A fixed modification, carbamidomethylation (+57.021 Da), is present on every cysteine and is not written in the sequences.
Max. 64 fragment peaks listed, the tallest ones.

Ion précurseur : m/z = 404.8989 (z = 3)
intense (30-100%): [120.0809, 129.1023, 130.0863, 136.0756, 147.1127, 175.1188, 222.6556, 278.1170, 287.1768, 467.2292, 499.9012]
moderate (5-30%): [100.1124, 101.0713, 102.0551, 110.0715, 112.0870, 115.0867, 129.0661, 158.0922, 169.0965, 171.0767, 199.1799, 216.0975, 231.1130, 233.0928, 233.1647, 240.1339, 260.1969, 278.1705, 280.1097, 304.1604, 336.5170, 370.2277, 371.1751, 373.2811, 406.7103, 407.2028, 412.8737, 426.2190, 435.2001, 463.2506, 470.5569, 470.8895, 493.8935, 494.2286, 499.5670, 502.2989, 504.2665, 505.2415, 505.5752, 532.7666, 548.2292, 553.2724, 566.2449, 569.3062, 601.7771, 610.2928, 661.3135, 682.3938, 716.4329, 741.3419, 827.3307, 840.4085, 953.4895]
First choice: (-17.03)-QKKEEDVIIK (99%)
Modifications: cyclisation to pyroglutamate on the N-terminus | Chemical formula: C54H93N13O18 | Precursor error: -1.1 ppm | Matched intensity: 26% | Cleavages seen: 5 of 9 | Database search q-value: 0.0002 | From protein: Solute carrier family 22 (organic cation transporter), member 26 (Slc22a26, Q91WJ2) | Residues: 539-548 | Residues the ladder does not order: Q1-K2, K3-D6
Peak identities:
- y1, 147.1127
- y2, 260.1969
- y3, 373.2811
- b2, 240.1339
- b6, 741.3419
- b6++, 371.1751
- b7, 840.4085
- b8, 953.4895
- y1-H2O, 129.1023
- y1-NH3, 130.0863
- immonium Q, 101.0713
- immonium E, 102.0551

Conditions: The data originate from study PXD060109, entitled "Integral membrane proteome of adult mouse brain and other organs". Sample organism: Mus musculus. Sample details: genotype: wild type; material: kidney; extract: integral membrane fraction (carbonate-extracted); time: adult. Digested with trypsin.